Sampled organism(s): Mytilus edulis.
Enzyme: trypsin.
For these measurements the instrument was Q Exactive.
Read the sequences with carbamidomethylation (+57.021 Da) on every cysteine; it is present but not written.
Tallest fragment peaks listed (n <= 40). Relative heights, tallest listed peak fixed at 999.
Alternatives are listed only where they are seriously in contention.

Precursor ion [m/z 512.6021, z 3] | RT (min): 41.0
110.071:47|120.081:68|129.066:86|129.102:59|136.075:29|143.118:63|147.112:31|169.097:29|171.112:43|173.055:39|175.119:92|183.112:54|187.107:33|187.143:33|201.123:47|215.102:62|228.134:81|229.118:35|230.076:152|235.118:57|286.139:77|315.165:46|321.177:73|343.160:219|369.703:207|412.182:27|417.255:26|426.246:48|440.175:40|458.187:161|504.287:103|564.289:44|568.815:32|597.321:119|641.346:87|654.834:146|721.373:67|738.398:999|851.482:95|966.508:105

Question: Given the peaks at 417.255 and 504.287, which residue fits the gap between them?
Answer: With a residue mass of 87.032, serine (S) matches the gap of 87.032.

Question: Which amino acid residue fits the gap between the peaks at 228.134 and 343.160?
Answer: The distance between the peaks is 115.026, which fits the residue mass of aspartate (D), 115.027.

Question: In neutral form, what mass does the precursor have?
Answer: 1534.784 Da, where the mass equals 3 times (m/z − 1.00728).

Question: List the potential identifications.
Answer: GAVDGGLDIPHSNKR (prob. 99%)

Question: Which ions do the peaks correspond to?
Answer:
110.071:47 immonium H|120.081:68 n/a|129.066:86 b2|129.102:59 n/a|136.075:29 n/a|143.118:63 int AV-28|147.112:31 n/a|169.097:29 n/a|171.112:43 int AV|173.055:39 int DG|175.119:92 y1|183.112:54 n/a|187.107:33 int VD-28|187.143:33 n/a|201.123:47 int LD-28|215.102:62 int VD|228.134:81 b3|229.118:35 int LD|230.076:152 int DGG|235.118:57 int PH|286.139:77 int AVD|315.165:46 a4|321.177:73 y5^2|343.160:219 b4|369.703:207 y6^2|412.182:27 n/a|417.255:26 y3|426.246:48 y7^2|440.175:40 n/a|458.187:161 n/a|504.287:103 y4|564.289:44 int PHSNK|568.815:32 y10^2|597.321:119 y11^2|641.346:87 y5|654.834:146 y12^2|721.373:67 y6-17|738.398:999 y6|851.482:95 y7|966.508:105 y8

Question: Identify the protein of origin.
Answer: RP-L5e (MEDL_49987, A0A8S3U208), residues 69 to 83.

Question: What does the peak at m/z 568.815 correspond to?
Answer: m/z 568.815 represents y10^2, namely the last 10 residues (GLDIPHSNKR), charge 2+.

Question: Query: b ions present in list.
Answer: b2, b3 and b4.